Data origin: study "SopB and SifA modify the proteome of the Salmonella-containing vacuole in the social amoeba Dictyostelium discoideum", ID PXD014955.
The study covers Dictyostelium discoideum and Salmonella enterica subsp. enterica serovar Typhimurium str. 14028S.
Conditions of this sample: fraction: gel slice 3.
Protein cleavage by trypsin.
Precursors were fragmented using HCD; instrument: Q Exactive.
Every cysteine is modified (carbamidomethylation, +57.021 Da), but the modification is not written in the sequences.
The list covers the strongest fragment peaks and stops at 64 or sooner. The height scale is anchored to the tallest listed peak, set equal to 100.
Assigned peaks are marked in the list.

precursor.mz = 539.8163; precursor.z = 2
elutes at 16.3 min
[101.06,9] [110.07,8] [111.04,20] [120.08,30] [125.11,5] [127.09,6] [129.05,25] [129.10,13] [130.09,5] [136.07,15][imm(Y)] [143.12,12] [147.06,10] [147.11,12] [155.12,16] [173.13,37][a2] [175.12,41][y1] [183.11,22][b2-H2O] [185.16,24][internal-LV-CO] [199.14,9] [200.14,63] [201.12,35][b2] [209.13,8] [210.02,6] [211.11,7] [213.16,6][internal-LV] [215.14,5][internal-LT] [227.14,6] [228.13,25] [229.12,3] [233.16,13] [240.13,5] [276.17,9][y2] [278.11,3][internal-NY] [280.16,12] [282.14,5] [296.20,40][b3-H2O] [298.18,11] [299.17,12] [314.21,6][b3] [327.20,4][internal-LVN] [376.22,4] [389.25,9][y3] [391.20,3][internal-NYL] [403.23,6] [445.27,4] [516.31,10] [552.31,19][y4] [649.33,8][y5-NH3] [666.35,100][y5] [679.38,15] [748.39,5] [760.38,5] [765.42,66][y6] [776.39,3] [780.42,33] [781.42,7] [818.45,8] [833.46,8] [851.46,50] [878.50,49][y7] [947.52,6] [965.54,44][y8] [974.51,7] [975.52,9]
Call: LSLVNYLTR
ID confidence: 0.99
Calculated monoisotopic mass: 1077.6182 Da
Mass error: -0.2 ppm
Share of listed intensity explained: 51%
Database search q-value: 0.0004
Species: Dictyostelium discoideum
Measured neutral mass: 1077.618 Da
Residues the ladder does not order: none